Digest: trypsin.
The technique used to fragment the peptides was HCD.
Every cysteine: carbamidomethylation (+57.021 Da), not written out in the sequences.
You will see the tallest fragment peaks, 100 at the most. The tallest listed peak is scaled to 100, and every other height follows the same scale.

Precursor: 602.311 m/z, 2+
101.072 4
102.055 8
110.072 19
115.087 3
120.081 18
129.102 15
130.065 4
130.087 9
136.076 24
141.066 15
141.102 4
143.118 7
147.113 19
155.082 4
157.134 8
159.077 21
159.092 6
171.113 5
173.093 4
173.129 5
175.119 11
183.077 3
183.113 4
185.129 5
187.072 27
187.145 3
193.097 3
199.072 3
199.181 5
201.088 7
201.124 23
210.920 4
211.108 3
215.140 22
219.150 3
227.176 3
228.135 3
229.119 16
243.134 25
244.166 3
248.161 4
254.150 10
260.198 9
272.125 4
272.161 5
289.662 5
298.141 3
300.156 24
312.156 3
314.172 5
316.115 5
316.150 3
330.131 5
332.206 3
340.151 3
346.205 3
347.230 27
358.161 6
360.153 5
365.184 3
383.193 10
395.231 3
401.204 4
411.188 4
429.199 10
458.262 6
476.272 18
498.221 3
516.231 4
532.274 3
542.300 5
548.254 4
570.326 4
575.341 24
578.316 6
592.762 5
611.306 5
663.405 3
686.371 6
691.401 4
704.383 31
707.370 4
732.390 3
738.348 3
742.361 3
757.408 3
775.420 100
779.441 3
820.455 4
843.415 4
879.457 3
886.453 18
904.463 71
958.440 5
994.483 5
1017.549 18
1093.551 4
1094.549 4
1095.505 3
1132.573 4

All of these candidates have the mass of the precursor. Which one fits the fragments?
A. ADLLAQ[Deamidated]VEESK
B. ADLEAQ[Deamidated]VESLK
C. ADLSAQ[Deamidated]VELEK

B

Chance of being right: 0.99
Interpreted peaks: 147.113 y1 | 260.198 y2 | 347.230 y3 | 476.272 y4 | 575.341 y5 | 704.383 y6 | 775.420 y7 | 904.463 y8 | 1017.549 y9 | 1132.573 y10 | 187.072 b2 | 300.156 b3 | 429.199 b4 | 129.102 y1-H2O | 130.087 y1-NH3 | 458.262 y4-H2O | 686.371 y6-H2O | 757.408 y7-H2O | 886.453 y8-H2O | 411.188 b4-H2O | 159.077 a2 | 272.161 a3 | 401.204 a4 | 173.093 internal EA-CO | 173.129 internal SL-CO | 183.077 internal EA-H2O | 183.113 internal SL-H2O | 201.088 internal EA | 201.124 internal SL | 215.140 internal LE-CO | 229.119 internal DL | 243.134 internal LE | 298.141 internal VES-H2O | 314.172 internal LEA | 316.150 internal VES | 330.131 internal EAQ[Deamidated] | 340.151 internal DLE-H2O | 358.161 internal DLE | 102.055 imm(E)